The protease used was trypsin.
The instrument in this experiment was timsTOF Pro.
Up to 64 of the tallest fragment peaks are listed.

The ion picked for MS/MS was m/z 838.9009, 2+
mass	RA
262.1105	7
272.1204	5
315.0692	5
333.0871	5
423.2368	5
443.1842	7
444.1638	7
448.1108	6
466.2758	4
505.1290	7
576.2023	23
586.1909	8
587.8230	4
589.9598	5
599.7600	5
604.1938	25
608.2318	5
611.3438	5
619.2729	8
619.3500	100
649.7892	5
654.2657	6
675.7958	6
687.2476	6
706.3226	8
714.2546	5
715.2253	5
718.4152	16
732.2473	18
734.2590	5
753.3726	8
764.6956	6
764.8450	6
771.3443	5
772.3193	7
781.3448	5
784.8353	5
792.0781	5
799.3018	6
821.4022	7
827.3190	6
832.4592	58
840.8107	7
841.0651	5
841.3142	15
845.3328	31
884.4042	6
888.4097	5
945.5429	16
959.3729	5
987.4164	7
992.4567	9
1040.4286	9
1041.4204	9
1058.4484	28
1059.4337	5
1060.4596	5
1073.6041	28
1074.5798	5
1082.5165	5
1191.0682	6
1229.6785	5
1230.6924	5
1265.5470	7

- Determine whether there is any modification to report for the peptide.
  Yes, list carbamidomethylation on C3.

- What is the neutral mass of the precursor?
  The neutral mass is 1675.787 Da, from (m/z − 1.00728) × 2.

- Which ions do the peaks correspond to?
  * 423.2368 = y_3
* 619.3500 = y_5
* 718.4152 = y_6
* 832.4592 = y_7
* 945.5429 = y_8
* 1073.6041 = y_9
* 1229.6785 = y_11
* 333.0871 = b_3
* 448.1108 = b_4
* 505.1290 = b_5
* 604.1938 = b_6
* 732.2473 = b_7
* 845.3328 = b_8
* 959.3729 = b_9
* 1058.4484 = b_10
* 315.0692 = b_3-H2O
* 586.1909 = b_6-H2O
* 714.2546 = b_7-H2O
* 715.2253 = b_7-NH3
* 827.3190 = b_8-H2O
* 1040.4286 = b_10-H2O
* 1041.4204 = b_10-NH3
* 576.2023 = a_6
* 272.1204 = internal-DGV
* 1230.6924 = y_11 iso1

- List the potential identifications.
  GDC[Carbamidomethyl]DGVQINVPVTFR
Confidence: confident, 99%

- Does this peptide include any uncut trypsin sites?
  Zero missed sites.

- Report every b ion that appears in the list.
  b3, b4, b5, b6, b7, b8, b9 and b10.